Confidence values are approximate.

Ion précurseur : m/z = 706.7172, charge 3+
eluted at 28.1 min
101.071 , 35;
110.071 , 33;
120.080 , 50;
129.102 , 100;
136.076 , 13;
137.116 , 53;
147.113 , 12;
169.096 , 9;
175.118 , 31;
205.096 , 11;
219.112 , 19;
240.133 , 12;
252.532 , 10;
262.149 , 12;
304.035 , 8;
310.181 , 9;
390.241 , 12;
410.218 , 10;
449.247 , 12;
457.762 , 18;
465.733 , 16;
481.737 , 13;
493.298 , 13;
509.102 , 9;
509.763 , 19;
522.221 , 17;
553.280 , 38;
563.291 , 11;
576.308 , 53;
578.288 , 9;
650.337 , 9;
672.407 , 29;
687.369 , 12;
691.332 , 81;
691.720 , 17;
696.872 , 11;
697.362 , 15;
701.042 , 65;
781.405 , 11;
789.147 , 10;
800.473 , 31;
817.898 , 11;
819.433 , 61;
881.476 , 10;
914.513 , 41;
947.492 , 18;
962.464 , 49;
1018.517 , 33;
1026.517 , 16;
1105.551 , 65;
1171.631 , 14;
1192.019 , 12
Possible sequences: {"IGRFVVQNVSAQKDGEKSR": "99%"}
Mods: none | Molecular formula: C90H152N30O29 | Calculated mass: 2117.1341 Da | Error: -2.1 ppm | Explained intensity: 57% | Bonds covered: 12 of 18 | Protein: Heat shock protein 105 kDa (HSPH1, Q92598)
Fragment assignments: 101.071 Q immonium | 120.080 F immonium | 175.118 y1 | 262.149 y2 | 310.181 b3-NH3 | 390.241 y3 | 410.218 y7²⁺ | 449.247 b8-NH3²⁺ | 457.762 b8²⁺ | 465.733 y8-NH3²⁺ | 509.763 y9²⁺ | 553.280 y10²⁺ | 576.308 y5 | 672.407 b6 | 691.332 y6 | 701.042 precursor-NH3³⁺ | 800.473 b7 | 819.433 y7 | 914.513 b8 | 947.492 y8 | 1018.517 y9 | 1105.551 y10

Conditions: The sample was taken from Homo sapiens. Conditions of this sample: material: cell lysate; method: SILAC, Q Exactive; silac pair: MCF-10A vs MCF-7. The enzyme used for digestion was trypsin. Fragmentation = HCD.